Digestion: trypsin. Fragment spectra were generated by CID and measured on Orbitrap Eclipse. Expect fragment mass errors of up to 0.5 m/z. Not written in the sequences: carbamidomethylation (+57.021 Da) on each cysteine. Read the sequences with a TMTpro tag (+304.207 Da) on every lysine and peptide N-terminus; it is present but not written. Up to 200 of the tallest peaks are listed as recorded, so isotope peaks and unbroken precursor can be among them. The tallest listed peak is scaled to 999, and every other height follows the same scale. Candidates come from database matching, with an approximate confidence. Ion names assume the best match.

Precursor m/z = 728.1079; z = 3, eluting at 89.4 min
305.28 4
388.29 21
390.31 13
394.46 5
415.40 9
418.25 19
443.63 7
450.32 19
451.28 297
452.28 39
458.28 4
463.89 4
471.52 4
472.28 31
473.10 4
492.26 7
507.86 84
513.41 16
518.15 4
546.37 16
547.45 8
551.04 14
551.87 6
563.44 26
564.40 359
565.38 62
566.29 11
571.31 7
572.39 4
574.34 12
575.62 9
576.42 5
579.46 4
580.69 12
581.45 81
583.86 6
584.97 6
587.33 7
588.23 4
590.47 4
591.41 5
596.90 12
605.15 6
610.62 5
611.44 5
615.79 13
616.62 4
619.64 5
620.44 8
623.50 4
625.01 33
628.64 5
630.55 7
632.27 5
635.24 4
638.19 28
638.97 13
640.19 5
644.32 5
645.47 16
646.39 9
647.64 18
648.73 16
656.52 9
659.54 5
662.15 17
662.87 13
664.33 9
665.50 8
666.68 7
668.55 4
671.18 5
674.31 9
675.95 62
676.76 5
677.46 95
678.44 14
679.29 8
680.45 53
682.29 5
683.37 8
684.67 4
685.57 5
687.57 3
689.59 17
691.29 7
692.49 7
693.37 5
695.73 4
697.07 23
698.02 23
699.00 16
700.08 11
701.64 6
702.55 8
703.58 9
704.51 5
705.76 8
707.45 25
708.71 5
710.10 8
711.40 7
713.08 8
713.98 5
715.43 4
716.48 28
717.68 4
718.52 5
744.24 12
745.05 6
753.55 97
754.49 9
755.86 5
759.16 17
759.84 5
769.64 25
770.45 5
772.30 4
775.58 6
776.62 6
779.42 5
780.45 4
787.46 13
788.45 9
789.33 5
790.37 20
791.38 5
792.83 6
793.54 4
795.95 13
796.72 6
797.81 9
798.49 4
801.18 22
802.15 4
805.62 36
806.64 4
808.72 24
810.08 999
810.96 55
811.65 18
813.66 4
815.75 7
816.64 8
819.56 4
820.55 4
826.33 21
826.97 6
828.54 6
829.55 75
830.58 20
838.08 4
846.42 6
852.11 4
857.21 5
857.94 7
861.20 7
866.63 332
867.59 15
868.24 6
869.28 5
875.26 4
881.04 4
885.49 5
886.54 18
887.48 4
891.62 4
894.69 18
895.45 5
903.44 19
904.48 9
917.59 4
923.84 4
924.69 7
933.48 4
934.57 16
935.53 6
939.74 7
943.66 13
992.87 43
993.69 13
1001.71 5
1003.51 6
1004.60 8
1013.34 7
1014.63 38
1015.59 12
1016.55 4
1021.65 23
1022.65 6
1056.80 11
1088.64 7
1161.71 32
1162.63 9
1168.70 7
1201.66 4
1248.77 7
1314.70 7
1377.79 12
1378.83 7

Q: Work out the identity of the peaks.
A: {"451.28": "y1+", "564.40": "y2+", "677.46": "y3+", "805.62": "y4+", "1021.65": "y6+", "769.64": "y12++", "716.48": "b5+", "829.55": "b6+", "472.28": "b8++", "1014.63": "b9+", "507.86": "b9++", "1161.71": "b10+", "581.45": "b10++", "625.01": "b11++", "753.55": "b13++", "810.08": "b14++", "866.63": "b15++", "680.45": "b12-H2O++", "801.18": "b14-H2O++", "452.28": "y1+ isotope", "565.38": "y2+ isotope", "678.44": "y3+ isotope", "717.68": "b5+ isotope", "806.64": "y4+ isotope", "830.58": "b6+ isotope", "1015.59": "b9+ isotope", "1022.65": "y6+ isotope", "1162.63": "b10+ isotope"}

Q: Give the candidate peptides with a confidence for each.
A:
  IGVAAIGGAFSEQILK 0.99